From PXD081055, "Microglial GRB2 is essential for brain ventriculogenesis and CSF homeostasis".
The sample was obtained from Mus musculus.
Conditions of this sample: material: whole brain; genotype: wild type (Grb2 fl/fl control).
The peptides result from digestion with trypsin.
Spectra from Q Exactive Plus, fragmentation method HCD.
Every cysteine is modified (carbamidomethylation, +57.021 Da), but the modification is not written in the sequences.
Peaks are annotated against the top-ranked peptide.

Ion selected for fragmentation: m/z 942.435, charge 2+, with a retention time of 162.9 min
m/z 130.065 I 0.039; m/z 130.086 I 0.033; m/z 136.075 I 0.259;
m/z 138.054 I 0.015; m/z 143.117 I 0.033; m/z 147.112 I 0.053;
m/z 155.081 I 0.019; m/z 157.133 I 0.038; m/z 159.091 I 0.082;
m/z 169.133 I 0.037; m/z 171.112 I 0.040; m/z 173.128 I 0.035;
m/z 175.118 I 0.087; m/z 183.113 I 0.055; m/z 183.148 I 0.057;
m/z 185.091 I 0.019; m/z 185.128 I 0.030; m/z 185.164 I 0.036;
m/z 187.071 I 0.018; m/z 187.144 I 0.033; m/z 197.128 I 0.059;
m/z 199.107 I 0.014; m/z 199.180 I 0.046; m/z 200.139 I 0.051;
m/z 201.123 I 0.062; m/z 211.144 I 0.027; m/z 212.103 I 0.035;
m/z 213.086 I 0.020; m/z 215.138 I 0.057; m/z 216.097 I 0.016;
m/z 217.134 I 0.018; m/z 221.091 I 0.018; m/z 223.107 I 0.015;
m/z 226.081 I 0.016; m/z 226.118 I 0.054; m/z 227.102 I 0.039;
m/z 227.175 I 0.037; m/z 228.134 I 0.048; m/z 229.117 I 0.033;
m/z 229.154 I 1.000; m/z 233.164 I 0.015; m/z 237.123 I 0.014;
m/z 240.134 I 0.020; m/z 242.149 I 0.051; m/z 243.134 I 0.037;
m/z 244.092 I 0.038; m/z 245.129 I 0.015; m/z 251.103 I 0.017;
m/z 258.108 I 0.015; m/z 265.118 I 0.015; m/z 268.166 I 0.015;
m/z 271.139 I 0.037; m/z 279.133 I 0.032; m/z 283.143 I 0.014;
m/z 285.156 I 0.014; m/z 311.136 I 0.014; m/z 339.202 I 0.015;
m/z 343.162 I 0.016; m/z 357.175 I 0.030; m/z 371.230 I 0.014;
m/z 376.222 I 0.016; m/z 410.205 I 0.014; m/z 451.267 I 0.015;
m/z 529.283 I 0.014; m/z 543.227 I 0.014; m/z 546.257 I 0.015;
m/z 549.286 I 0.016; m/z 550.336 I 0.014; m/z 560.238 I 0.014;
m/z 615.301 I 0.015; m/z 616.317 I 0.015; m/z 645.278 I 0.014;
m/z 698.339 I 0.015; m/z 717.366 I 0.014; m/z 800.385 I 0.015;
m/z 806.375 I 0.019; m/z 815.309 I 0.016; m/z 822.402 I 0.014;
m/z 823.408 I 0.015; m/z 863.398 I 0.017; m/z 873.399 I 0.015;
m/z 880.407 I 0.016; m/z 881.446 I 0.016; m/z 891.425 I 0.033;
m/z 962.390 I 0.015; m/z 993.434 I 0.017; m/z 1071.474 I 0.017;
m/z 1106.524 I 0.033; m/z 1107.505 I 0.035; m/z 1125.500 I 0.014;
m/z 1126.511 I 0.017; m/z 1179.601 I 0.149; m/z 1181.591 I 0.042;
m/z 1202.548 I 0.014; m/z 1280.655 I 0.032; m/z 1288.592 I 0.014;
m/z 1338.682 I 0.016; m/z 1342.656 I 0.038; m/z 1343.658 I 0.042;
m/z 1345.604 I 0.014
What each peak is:
| m/z | ion |
|---|---|
| 229.154 | y2 +PL |
| 376.222 | y3 +F |
| 873.399 | y8 |
| 271.139 | b3 +VGN |
| 823.408 | b7 |
| 880.407 | b8 +G |
| 1125.500 | b11 +MGG |
| 1288.592 | b12 +Y |
| 211.144 | y2-H2O |
| 806.375 | b7-NH3 |
| 863.398 | b8-NH3 |
| 993.434 | b9-H2O |
| 1107.505 | b11-H2O |
| 285.156 | internal-GNI |
| 357.175 | internal-NIE |
| 136.075 | imm. Y |
| 1126.511 | b11 isotope |
Possible identities:
1. VGNIEYFGMGGYYGFPL (confident, 99%)
PTMs: none; Intensity explained: 39%; Bond coverage: 8 of 16; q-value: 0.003; From protein: Sodium/potassium-transporting ATPase subunit beta-1 (Atp1b1, P14094); Precursor neutral mass: 1882.855 Da